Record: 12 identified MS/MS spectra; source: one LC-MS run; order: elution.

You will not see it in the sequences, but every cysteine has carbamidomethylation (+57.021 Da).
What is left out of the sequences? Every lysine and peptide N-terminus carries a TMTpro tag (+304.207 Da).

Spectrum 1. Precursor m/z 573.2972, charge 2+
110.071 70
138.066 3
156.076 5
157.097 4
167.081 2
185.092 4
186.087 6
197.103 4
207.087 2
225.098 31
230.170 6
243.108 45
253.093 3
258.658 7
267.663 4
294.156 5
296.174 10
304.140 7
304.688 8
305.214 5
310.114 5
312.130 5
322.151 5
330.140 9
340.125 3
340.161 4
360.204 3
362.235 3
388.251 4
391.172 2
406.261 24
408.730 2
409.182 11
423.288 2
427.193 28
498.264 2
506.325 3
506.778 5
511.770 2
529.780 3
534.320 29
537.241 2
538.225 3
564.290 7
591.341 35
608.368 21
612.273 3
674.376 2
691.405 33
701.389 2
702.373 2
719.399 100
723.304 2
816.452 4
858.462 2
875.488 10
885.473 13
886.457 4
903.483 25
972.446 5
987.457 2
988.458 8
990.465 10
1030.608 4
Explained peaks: immonium H 110.07 | PS-CO internal 157.10 | PS-H2O internal 167.08 | PS internal 185.09 | QG internal 186.09 | y2-H2O 225.10 | y2 243.11 | PSH-H2O internal 304.14 | intact tag 305.21 | y3-H2O 312.13 | PSH internal 322.15 | y3 330.14 | b1 406.26 | y4-H2O 409.18 | y4 427.19 | a2 506.33 | b7-H2O 2+ 511.77 | b2 534.32 | y5-H2O 537.24 | y5-NH3 538.23 | prec-H2O 2+ 564.29 | b3 591.34 | y6 612.27 | a4 691.41 | b4-H2O 701.39 | b4-NH3 702.37 | b4 719.40 | y7-NH3 723.30 | b5 816.45 | a6 875.49 | b6-H2O 885.47 | b6-NH3 886.46 | b6 903.48
Hits: {"TQGQPSHS": 0.99}
Molecular formula: C41[13C]7H77N13[15N]2O17 | Order not shown by the fragments: H7-S8

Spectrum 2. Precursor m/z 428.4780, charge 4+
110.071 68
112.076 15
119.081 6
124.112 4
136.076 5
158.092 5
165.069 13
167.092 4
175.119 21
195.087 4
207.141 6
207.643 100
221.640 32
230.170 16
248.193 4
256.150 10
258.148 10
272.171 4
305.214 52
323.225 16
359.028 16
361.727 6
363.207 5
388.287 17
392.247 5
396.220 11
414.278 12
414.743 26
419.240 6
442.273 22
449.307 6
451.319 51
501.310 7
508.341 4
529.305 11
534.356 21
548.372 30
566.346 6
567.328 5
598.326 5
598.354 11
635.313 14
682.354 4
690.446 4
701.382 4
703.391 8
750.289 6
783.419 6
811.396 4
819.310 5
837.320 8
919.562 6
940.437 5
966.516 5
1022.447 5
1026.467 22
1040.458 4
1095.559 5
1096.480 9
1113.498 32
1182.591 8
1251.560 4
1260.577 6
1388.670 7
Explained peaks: immonium H 110.07 | b1 2+ 221.64 | b2-H2O 2+ 256.15 | intact tag 305.21 | y3 2+ 361.73 | a1 414.28 | y4 2+ 419.24 | b1 442.27 | y1 451.32 | a2 501.31 | b2 529.31 | y2 566.35 | b3-H2O 598.33 | y8 2+ 635.31 | y5 966.52 | y6 1095.56 | y7 1182.59 | b8 1260.58
Hits: {"HSSEEDRDK": 0.99}
Molecular formula: C58[13C]14H117N17[15N]4O26 | Order not shown by the fragments: none

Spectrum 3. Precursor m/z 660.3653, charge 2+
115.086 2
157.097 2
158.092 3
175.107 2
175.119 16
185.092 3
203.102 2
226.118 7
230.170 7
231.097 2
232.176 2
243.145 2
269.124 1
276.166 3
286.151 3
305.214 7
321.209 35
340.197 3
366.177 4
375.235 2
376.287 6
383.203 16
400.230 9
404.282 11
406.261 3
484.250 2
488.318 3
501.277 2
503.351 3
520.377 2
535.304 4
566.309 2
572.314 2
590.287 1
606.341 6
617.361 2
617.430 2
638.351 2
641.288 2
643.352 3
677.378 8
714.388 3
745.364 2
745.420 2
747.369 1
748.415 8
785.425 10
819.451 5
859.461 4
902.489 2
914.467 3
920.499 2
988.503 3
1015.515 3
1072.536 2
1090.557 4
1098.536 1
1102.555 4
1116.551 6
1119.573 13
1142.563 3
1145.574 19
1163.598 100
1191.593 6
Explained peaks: y1-NH3 158.09 | y1 175.12 | y2-NH3 286.15 | intact tag 305.21 | y3-NH3 383.20 | y3 400.23 | b1 406.26 | y4-NH3 484.25 | y4 501.28 | b2 535.30 | y5 572.31 | b3 606.34 | y6 643.35 | b4 677.38 | y7 714.39 | b5 748.42 | y8 785.43 | b6 819.45 | b7-H2O 902.49 | y9 914.47 | b7 920.50
Hits: {"TEAAAATPQR": 0.99}
Molecular formula: C49[13C]7H95N15[15N]2O19 | Order not shown by the fragments: P8-Q9

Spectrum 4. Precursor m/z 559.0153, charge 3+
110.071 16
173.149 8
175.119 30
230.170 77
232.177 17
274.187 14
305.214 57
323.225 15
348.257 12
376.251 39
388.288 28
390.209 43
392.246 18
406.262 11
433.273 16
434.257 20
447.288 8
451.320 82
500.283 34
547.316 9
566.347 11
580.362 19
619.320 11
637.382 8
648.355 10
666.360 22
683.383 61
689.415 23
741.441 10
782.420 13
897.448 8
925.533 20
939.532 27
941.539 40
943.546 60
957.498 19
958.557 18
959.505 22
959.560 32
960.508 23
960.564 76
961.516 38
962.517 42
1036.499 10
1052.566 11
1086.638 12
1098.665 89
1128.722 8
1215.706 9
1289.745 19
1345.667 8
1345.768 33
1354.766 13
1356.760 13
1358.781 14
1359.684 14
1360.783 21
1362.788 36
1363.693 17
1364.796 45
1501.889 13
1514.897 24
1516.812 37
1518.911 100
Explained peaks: intact tag 305.21 | b1 433.27 | y1 451.32 | b2 547.32 | y5 1128.72
Hits: {"QNTGSKK": 0.90}
Molecular formula: C54[13C]21H130N14[15N]6O21 | Order not shown by the fragments: T3-K6

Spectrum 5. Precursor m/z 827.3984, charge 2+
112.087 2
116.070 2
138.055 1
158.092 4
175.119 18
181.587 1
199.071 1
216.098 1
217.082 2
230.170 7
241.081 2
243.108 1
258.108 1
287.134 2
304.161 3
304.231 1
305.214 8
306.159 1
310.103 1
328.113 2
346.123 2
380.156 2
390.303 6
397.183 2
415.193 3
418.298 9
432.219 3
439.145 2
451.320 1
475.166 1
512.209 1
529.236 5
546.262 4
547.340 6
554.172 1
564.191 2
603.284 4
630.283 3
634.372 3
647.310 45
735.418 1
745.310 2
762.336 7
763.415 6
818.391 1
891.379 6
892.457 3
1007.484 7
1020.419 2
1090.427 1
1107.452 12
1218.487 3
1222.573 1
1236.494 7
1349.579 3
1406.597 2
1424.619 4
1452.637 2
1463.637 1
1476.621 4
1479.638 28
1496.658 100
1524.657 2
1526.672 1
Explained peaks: immonium R-NH3 112.09 | y1-NH3 158.09 | y1 175.12 | ES-H2O internal 199.07 | TN internal 216.10 | ES internal 217.08 | NQ internal 243.11 | QE internal 258.11 | y2-NH3 287.13 | y2 304.16 | intact tag 305.21 | ESE-H2O internal 328.11 | ESE internal 346.12 | a1 390.30 | y3-NH3 415.19 | b1 418.30 | y3 432.22 | ESEE internal 475.17 | y4-NH3 529.24 | y4 546.26 | b2 547.34 | y5-NH3 630.28 | b3 634.37 | y5 647.31 | a4 735.42 | y6-NH3 745.31 | y6 762.34 | b4 763.42 | prec-H2O 2+ 818.39 | y7 891.38 | b5 892.46 | b6 1007.48 | y8 1020.42 | y9-NH3 1090.43 | y9 1107.45 | y10-H2O 1218.49 | b8 1222.57 | y10 1236.49
Hits: {"IESEEDTNQER": 0.99}
Molecular formula: C60[13C]7H109N17[15N]2O29 | Order not shown by the fragments: none

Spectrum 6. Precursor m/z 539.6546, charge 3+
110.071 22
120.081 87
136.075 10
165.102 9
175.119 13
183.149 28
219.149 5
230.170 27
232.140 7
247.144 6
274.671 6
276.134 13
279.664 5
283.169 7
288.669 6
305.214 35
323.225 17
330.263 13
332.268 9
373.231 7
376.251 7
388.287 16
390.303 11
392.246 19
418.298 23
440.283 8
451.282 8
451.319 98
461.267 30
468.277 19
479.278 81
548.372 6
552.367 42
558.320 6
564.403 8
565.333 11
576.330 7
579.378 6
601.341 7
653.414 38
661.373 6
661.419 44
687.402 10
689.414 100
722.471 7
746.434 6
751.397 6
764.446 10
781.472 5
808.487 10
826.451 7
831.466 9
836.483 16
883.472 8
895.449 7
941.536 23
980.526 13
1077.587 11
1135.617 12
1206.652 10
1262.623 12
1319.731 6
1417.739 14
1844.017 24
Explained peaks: immonium F 120.08 | FQ internal 276.13 | intact tag 305.21 | b1 392.25 | a2 451.28 | y1 451.32 | b2-H2O 461.27 | b2 479.28 | y2 552.37 | b3-H2O 558.32 | b3 576.33 | y3 653.41 | a4 661.42 | b4 689.41 | y4-NH3 764.45 | y4 781.47 | a5 808.49 | b5 836.48
Hits: {"SSPIFQTTK": 0.99}
Molecular formula: C61[13C]14H123N13[15N]4O21 | Order not shown by the fragments: none

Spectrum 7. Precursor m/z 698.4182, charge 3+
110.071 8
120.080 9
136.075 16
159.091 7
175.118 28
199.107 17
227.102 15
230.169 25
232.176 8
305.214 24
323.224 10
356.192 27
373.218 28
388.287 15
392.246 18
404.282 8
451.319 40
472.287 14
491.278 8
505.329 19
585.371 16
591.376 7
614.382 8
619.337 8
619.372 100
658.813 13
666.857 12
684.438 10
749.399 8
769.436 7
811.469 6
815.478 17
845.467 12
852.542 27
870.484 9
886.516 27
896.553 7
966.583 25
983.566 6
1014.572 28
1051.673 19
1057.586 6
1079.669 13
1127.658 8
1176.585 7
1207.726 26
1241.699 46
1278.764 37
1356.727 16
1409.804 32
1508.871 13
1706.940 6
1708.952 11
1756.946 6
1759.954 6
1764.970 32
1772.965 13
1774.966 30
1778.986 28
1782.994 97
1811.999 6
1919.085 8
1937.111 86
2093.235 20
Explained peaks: y1 175.12 | intact tag 305.21 | y3-NH3 356.19 | y3 373.22 | y4 472.29 | y5 585.37 | y6 684.44 | y7 815.48 | b2 852.54 | y8 886.52 | b3 966.58 | y9 1014.57 | a4 1051.67 | b4 1079.67 | y10 1127.66 | b5 1207.73 | y11 1241.70 | b6 1278.76 | y12 1356.73 | b7 1409.80 | b8 1508.87 | prec 2093.24
Hits: {"KDNIQAMVIVPTR": 0.99}
Molecular formula: C80[13C]14H163N21[15N]4O25S | Order not shown by the fragments: P11-T12

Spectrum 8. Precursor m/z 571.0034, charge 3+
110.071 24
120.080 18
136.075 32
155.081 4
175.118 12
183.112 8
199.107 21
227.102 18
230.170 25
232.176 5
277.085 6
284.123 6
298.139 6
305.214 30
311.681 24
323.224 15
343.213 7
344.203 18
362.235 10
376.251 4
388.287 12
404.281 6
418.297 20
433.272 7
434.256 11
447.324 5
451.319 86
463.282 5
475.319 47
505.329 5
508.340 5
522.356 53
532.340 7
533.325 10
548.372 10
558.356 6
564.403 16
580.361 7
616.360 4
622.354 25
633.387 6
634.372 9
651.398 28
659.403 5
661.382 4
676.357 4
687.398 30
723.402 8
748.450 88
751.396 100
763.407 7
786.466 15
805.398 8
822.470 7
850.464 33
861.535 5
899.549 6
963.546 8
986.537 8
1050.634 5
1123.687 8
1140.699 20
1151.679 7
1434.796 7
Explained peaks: PE-CO internal 199.11 | PE internal 227.10 | M(+15.99)E internal 277.09 | PEA internal 298.14 | intact tag 305.21 | b1 362.24 | a2 447.32 | y1 451.32 | b2 475.32 | y2-NH3 505.33 | y2 522.36 | b3-CH4SO 558.36 | b3 622.35 | y3-H2O 633.39 | y3-NH3 634.37 | y3 651.40 | b4-CH4SO 687.40 | a4 723.40 | y4 748.45 | b4 751.40 | b5-CH4SO 786.47 | a5 822.47 | b5 850.46 | y5 861.54 | b6-CH4SO 899.55 | b6 963.55
Hits: {"GLM(+15.99)EVLPEAK": 0.99}
Molecular formula: C64[13C]14H133N13[15N]4O22S | Order not shown by the fragments: none

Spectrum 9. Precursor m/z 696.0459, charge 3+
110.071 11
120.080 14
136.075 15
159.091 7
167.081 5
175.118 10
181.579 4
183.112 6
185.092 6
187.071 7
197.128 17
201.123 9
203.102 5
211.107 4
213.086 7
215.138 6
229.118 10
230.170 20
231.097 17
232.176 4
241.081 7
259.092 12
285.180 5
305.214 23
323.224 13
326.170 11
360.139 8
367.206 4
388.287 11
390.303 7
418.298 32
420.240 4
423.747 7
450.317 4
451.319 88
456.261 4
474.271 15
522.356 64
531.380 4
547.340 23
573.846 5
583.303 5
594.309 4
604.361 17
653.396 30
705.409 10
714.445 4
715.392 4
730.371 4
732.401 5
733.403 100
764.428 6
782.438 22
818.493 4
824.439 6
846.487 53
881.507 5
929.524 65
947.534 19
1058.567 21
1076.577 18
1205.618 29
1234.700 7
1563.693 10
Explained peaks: EG internal 187.07 | LT-H2O internal 197.13 | EV-CO internal 201.12 | TE-CO internal 203.10 | EV-H2O internal 211.11 | TE-H2O internal 213.09 | LT internal 215.14 | EV internal 229.12 | TE internal 231.10 | EE-H2O internal 241.08 | EE internal 259.09 | intact tag 305.21 | TEE internal 360.14 | a1 390.30 | b1 418.30 | y1 451.32 | y2 522.36 | b2 547.34 | b3 604.36 | y3 653.40 | a4 705.41 | b4-H2O 715.39 | b4 733.40 | y4-H2O 764.43 | y4 782.44 | a5 818.49 | b5 846.49 | y5 881.51 | b6-H2O 929.52 | b6 947.53 | b7-H2O 1058.57 | b7 1076.58 | b8 1205.62
Hits: {"LEGELTEEVEMAK": 0.99}
Molecular formula: C78[13C]14H154N16[15N]4O31S | Order not shown by the fragments: none

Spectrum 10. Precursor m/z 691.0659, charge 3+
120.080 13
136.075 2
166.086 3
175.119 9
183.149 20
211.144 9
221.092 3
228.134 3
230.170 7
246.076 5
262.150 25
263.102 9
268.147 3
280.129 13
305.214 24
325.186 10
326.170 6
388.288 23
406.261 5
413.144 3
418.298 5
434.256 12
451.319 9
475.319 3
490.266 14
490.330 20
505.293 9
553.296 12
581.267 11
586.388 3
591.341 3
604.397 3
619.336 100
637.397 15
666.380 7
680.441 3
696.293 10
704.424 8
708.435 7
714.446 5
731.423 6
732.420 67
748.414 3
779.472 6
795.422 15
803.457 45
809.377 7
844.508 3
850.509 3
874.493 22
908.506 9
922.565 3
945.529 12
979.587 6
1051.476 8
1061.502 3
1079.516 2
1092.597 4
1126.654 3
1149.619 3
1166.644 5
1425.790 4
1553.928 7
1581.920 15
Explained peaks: immonium F 120.08 | y1 166.09 | PI-CO internal 183.15 | PI internal 211.14 | NL internal 228.13 | y2-NH3 263.10 | y2 280.13 | intact tag 305.21 | PIN internal 325.19 | a1 406.26 | b1 434.26 | y4 490.27 | GK internal 490.33 | b2 505.29 | a3 591.34 | b3 619.34 | FGK internal 637.40 | a4 704.42 | AFGK internal 708.44 | b4 732.42 | b5 803.46 | b6 874.49 | y5 922.57 | b7 945.53 | y6 979.59 | b8 1092.60 | y7 1126.65 | b9 1149.62 | a10 1553.93 | b10 1581.92
Hits: {"EANLAAAFGKPINF": 0.99}
Molecular formula: C84[13C]14H153N19[15N]4O25 | Order not shown by the fragments: P11-I12

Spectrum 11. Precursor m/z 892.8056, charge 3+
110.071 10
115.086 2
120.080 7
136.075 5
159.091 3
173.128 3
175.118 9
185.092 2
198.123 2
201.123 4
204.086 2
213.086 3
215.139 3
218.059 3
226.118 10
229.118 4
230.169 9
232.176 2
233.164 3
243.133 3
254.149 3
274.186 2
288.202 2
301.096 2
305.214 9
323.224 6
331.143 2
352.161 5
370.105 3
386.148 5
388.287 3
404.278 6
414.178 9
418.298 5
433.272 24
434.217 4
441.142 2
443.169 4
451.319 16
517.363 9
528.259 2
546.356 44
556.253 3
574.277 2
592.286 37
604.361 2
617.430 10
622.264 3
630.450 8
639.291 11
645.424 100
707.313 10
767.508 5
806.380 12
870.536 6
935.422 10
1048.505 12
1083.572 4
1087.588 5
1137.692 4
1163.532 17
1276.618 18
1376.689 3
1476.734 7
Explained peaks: TV-CO internal 173.13 | y1 175.12 | PQ-CO internal 198.12 | TV internal 201.12 | LT internal 215.14 | CG internal 218.06 | PQ internal 226.12 | ID internal 229.12 | LE internal 243.13 | y2 274.19 | intact tag 305.21 | CGL internal 331.14 | PQC internal 386.15 | b1 433.27 | y3 434.22 | PQCG internal 443.17 | b2 546.36 | PQCGL internal 556.25 | y5-H2O 574.28 | y5 592.29 | a3 617.43 | b3 645.42 | y6 707.31 | y7 806.38 | b5 870.54 | y8 935.42 | y9 1048.51 | b7 1087.59 | y10 1163.53 | y11 1276.62 | y13 1476.73
Hits: {"QLVPQCGLTVIDLEVDGTCVR": 0.99}
Molecular formula: C108[13C]7H195N29[15N]2O37S2 | Order not shown by the fragments: P4-Q5, C6-G7, T9-V10, G17-T18

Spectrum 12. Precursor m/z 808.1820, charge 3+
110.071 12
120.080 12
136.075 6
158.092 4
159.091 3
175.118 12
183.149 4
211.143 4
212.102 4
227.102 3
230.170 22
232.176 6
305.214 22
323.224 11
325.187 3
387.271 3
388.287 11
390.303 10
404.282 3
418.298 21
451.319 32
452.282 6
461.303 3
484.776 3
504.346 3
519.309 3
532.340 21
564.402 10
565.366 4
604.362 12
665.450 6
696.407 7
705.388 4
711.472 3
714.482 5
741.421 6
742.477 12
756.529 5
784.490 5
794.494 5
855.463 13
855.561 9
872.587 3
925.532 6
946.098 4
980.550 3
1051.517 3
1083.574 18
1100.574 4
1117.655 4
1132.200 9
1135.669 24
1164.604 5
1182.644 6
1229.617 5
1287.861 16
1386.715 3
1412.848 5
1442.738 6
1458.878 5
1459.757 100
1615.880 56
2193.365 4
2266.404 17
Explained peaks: intact tag 305.21 | NPI internal 325.19 | a1 390.30 | b1 418.30 | y1 451.32 | a2 504.35 | b2 532.34 | y2 564.40 | y3 665.45 | a4 714.48 | b4 742.48 | PIIK internal 756.53 | y8 2+ 784.49 | y4 794.49 | b5 855.56 | y5 925.53 | y11 2+ 946.10 | y7-H2O 1117.66 | y7 1135.67 | b6 1287.86
Hits: {"LNPIIKPLMETIK": 0.99}
Molecular formula: C94[13C]21H199N19[15N]6O27S | Order not shown by the fragments: P3-I4, P7-L8

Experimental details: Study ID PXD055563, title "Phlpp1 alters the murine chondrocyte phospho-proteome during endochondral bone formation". Sample source (organism): Mus musculus. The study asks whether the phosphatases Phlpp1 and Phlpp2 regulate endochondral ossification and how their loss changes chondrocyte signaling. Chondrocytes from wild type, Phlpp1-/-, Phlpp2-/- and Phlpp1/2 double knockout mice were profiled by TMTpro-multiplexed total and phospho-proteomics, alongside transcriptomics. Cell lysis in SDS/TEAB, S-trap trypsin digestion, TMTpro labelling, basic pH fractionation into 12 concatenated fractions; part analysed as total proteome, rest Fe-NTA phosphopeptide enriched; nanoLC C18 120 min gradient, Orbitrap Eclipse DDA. Conditions of this sample: material: chondrocytes; extract: total protein (unenriched); fraction: 03. The sample was digested using trypsin.